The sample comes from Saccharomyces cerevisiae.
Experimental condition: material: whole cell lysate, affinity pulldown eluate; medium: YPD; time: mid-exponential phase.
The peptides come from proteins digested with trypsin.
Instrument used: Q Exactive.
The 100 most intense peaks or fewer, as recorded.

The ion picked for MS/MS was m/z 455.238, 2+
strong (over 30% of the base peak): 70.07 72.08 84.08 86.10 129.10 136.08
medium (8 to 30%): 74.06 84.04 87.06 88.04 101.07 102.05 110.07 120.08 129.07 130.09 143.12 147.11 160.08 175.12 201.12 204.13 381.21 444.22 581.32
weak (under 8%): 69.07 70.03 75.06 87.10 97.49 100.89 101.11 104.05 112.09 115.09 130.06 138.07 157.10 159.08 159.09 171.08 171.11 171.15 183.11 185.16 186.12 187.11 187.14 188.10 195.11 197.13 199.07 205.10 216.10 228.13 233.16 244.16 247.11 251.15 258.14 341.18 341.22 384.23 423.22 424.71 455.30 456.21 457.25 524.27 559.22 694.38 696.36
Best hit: TNGLTFEK
Estimated probability: 0.90
Next best: none found
Mods: none
Intensity explained: 48%
Bonds covered: 4 of 7
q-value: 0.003
Protein: Probable metalloreductase AIM14 (AIM14, P53109)
Location: 423-430
Order taken from the database: T1-N2, G3-L4, F6-E7
Annotated peaks: 74.06 a1, 84.04 immonium E-H2O, 84.08 immonium K-NH3, 86.10 immonium L/I, 87.06 immonium N, 87.10 immonium L/I 13C, 101.11 immonium K, 102.05 immonium E, 120.08 immonium F, 129.10 y1-H2O, 130.09 y1-NH3, 147.11 y1, 188.10 a2, 199.07 b2-NH3, 216.10 b2, 258.14 y2-H2O, 423.22 y3, 524.27 y4, 694.38 y6